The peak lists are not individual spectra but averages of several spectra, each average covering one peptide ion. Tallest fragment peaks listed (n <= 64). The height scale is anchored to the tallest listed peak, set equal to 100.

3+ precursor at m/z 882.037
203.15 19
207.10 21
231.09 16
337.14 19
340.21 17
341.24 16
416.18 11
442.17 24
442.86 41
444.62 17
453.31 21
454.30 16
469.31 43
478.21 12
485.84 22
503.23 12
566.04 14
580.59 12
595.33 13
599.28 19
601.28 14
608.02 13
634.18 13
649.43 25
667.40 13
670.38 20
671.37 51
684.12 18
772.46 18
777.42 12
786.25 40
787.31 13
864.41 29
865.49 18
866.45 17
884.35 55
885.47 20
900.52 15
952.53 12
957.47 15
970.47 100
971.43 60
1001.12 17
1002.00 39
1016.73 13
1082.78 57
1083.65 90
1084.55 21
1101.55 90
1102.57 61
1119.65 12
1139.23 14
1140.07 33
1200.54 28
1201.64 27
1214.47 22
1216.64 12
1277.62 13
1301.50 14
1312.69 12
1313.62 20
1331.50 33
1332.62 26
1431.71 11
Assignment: AYENSFSGN[+0.9840]QDVMVMSPDSDFFR
Estimated confidence: likely
Lower-ranked matches: AYEN[+0.9840]SFSGNQDVMVMSPDSDFFR [long shot]
These differ only in where the modification sits.
Source protein: Modulator of FtsH protease HflC (hflC, P0ABC3) | Position in protein: 302-324
Matched peaks (first sequence):
y3 469.31
y5 671.37
y6 786.25
y8 970.47
y8(2+) 485.84
y9 1101.55
y10 1200.54
y11 1331.50
b4 478.21
b11 1214.47
b11(2+) 608.02
b14(2+) 772.46
y8-18 952.53
a2 207.10
b12 or y11-18 1313.62
y6 M+1 787.31
y9 M+1 1102.57
y11 M+1 1332.62

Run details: Source organism: Escherichia coli. Dissociation method: HCD. Expect fragment mass errors of up to 0.5 m/z.